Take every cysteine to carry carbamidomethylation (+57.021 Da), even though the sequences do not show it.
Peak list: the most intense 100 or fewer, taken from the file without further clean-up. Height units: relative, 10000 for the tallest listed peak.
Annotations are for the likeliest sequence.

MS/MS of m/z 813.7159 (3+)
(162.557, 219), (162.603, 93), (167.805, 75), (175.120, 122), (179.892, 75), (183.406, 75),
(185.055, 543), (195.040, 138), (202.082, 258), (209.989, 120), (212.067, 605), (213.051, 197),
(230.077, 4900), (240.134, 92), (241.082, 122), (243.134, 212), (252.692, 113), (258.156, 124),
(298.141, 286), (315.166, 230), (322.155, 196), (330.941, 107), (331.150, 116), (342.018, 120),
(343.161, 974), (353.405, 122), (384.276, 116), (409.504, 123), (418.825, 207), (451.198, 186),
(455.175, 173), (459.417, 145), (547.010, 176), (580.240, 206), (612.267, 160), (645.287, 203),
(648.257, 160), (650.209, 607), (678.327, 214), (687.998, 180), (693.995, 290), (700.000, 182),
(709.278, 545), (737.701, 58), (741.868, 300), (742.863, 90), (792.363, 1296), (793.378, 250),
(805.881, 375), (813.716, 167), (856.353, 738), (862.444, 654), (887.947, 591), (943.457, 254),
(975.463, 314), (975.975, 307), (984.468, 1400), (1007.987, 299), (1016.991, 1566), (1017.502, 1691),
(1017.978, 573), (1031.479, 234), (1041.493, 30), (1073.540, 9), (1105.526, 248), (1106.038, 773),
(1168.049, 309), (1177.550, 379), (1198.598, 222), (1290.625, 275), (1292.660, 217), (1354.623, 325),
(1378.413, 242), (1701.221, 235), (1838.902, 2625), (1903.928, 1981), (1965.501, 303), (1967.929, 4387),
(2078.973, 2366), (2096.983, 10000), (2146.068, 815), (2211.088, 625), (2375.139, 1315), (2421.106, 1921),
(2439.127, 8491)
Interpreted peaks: y1 +R (175.120); y2 +M[Oxidation] (322.155); y3 +E (451.198); y4 +E (580.240); y5 +E (709.278); y6 +F (856.353); y10 (1354.623); y11(2+) +K (741.868); y13(2+) +LQ (862.444); y14 +D (1838.902); y15 +E (1967.929); y15(2+) (984.468); y16 +E (2096.983); y17(2+) +I (1105.526); b2 +DN (230.077); b3 +I (343.161); b10 (1198.598); y2-CH4SO (258.156); y5-CH4SO (645.287); y9-CH4SO (1177.550); y9-H2O(2+) (612.267); y10-CH4SO (1290.625); y15-H2O(2+) (975.463); y16-H2O (2078.973); y17-CH4SO (2146.068); y17-CH4SO(2+) (1073.540); b2-H2O (212.067); b2-NH3 (213.051); b4-NH3 (455.175); a2 (202.082); a3 (315.166); p(3+) (813.716); p (2439.127); internal-IE (243.134)
First choice: DNIEEDLQKLQEKFEEEM[Oxidation]R
Estimated probability: 99%
Mass error: -0.5 ppm; Explained intensity: 68%; Cleavages seen: 14 of 18; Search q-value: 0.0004; Neutral mass: 2438.126 Da

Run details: The biological material was derived from Carassius carassius. Conditions of this sample: material: brain; extract: phosphopeptides (TiO2 enrichment). Cleavage enzyme: trypsin. Mass spectrometer used: Q Exactive.